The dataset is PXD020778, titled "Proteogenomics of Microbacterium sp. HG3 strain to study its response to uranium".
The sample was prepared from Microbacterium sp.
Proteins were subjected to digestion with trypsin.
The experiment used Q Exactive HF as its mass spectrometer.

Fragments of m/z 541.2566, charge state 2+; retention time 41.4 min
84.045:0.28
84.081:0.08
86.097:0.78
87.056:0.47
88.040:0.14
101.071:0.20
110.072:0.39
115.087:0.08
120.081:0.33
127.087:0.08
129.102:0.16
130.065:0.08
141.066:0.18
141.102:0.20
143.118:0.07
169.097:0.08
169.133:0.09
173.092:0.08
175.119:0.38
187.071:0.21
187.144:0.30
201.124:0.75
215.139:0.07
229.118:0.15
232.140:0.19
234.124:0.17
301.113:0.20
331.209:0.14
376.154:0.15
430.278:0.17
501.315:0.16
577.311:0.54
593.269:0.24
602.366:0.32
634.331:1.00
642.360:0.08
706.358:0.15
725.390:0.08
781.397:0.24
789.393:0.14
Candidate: ADNFGPSFAR (very high, 99%)
Modifications: none
Matched peaks: 634.331 = y6, 577.311 = y5, 87.056 = imm. N, 175.119 = y1, 120.081 = imm. F, 781.397 = y7, 187.071 = b2, 301.113 = b3, 88.040 = imm. D